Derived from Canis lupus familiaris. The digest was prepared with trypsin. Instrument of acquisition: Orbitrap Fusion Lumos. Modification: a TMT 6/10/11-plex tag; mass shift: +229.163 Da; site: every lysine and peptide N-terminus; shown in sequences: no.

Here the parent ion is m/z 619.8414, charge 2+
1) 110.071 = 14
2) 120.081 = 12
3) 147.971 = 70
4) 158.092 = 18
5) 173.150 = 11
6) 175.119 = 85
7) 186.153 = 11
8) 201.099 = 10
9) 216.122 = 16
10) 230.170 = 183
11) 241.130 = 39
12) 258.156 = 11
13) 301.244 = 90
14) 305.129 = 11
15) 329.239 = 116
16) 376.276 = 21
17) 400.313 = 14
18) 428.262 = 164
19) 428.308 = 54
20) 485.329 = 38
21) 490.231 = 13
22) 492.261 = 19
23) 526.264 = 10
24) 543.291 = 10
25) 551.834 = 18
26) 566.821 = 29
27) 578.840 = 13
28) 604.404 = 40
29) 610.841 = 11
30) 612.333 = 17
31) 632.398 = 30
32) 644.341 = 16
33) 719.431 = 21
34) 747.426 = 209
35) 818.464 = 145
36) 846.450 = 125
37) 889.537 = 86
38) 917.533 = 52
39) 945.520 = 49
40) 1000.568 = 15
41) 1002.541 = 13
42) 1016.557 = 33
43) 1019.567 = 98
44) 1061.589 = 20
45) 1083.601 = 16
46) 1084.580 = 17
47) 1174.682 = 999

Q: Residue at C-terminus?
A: Arginine, i.e. R.

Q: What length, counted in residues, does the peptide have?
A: 9 residues long.

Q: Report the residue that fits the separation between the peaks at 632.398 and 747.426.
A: The residue matching the gap of 115.028 is aspartate (D), residue mass 115.027.

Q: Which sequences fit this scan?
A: VVGFDAVM(ox)R
Conf.: 0.99

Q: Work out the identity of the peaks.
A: 747.43 is b(5), 230.17 is intact tag, 428.26 is y(4)-CH4SO, 818.46 is b(6), 846.45 is y(8)-CH4SO, 329.24 is b(1), 301.24 is a(1), 889.54 is a(7), 175.12 is y(1), 428.31 is b(2), 917.53 is b(7), 604.40 is a(4), 485.33 is b(3), 632.40 is b(4), 719.43 is a(5), 492.26 is y(4), 158.09 is y(1)-NH3, 1000.57 is b(8)-CH4SO, 400.31 is a(2), 120.08 is imm(F), 610.84 is prec-H2O++, 305.13 is y(2)-NH3, 258.16 is y(2)-CH4SO, 543.29 is y(5)-CH4SO

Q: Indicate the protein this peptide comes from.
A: SEC24 homolog C, COPII coat complex component (SEC24C, A0A8P0NGQ2), residues 771 to 779.

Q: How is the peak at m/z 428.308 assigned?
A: That peak, m/z 428.308, is b(2): the first 2 residues (VV), charge 1+.

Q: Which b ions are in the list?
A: b1, b2, b3, b4, b5, b6 and b7.